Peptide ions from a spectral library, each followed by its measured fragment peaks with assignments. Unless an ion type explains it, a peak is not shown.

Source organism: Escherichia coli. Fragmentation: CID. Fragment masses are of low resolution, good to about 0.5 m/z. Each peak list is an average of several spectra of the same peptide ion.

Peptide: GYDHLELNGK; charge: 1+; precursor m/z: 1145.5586
(560.30; 1528) <y5>
(586.20; 2942) <b5>
(673.40; 1058) <y6>
(687.30; 1072) <a6>
(697.30; 1002) <b6-18>
(715.50; 5947) <b6>
(792.50; 1587) <y7-18>
(800.30; 1517) <a7>
(810.40; 7852) <y7 or b7-18>
(828.40; 8301) <b7>
(829.30; 1405) <b7 iso1>
(924.50; 972) <b8-18>
(942.50; 5420) <b8>
(999.40; 1957) <b9>
(1000.30; 1364) <b9 iso1>
(1127.50; 9346) <parent-18>
(1128.50; 10000) <parent-17>
ID confidence: 0.99

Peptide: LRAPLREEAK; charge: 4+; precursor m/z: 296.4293
(171.10; 897) <b3^2>
(218.10; 1327) <y2>
(219.50; 1068) <b4^2>
(253.20; 1584) <b2-17>
(270.10; 2856) <b2>
(281.60; 9590) <y7^3>
(313.20; 778) <a3>
(316.70; 4910) <y5^2>
(341.20; 3511) <b3>
(357.30; 9810) <y9^3>
(373.30; 10000) <y6^2>
(421.90; 9150) <y7^2>
(457.40; 1971) <y8^2>
ID confidence: 0.99

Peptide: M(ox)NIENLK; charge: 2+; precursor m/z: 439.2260
(234.10; 1966) <a2>
(245.20; 995) <b2-17>
(260.20; 1347) <y2>
(262.00; 4046) <b2>
(374.30; 2493) <y3>
(375.20; 3688) <b3>
(430.60; 10000) <parent-18^2>
(431.20; 2200) <parent-17^2>
(485.30; 1233) <y4-18>
(503.20; 8464) <y4>
(601.20; 269) <b5-17>
(616.40; 9791) <y5>
(714.30; 969) <b6-17>
(730.50; 1491) <y6>
(731.40; 1090) <b6>
ID confidence: 0.99

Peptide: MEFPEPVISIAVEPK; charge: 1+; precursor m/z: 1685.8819
(656.40; 776) <y6>
(743.60; 3369) <y7>
(856.60; 2117) <y8>
(915.50; 970) <a8>
(925.30; 814) <b8-18>
(943.40; 2445) <b8>
(1030.40; 825) <b9>
(1034.60; 1317) <y10-18>
(1052.70; 7686) <y10>
(1053.60; 2954) <y10 iso1>
(1143.60; 1666) <b10>
(1214.50; 2435) <b11>
(1278.70; 5635) <y12>
(1279.60; 2632) <y12 iso1>
(1295.70; 3950) <b12-18>
(1296.50; 2388) <b12-18 iso1>
(1313.70; 3015) <b12>
(1314.70; 2292) <b12 iso1>
(1414.70; 1180) <a13>
(1424.80; 4463) <b13-18>
(1425.60; 10000) <y13>
(1426.60; 5933) <y13 iso1>
(1442.50; 8350) <b13>
(1443.50; 4521) <b13 iso1>
(1667.80; 3616) <parent-18>
ID confidence: 0.99

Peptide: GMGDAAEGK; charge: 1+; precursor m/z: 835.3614
(315.20; 3896) <y3-18>
(333.20; 2489) <y3>
(404.20; 2654) <y4 or a5>
(475.30; 10000) <y5>
(476.30; 2009) <y5 iso1>
(485.20; 1096) <b6-18>
(486.20; 323) <b6-18 iso1>
(503.20; 985) <b6>
(590.30; 1008) <y6>
(614.20; 7715) <b7-18>
(615.20; 1672) <b7-18 iso1>
(632.20; 3826) <b7>
(633.30; 788) <b7 iso1>
(647.30; 4409) <y7>
(648.30; 1066) <y7 iso1>
(671.20; 2751) <b8-18>
(672.30; 733) <b8-18 iso1>
(689.20; 1289) <b8>
(690.30; 363) <b8 iso1>
(817.30; 6401) <parent-18>
ID confidence: 0.99

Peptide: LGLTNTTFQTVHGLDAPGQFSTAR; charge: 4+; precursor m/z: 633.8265
(347.30; 1968) <y3>
(432.10; 3783) <y8^2>
(434.20; 8064) <y4>
(435.30; 1151) <y4 iso1>
(581.20; 9786) <y5>
(701.20; 1669) <b7>
(709.30; 810) <y6>
(766.30; 1153) <y7>
(779.10; 1024) <y15^2>
(800.10; 2587) <b15^2>
(835.30; 10000) <b16^2>
(912.80; 1816) <b18^2>
(976.30; 4540) <b9 or b19^2>
ID confidence: 0.99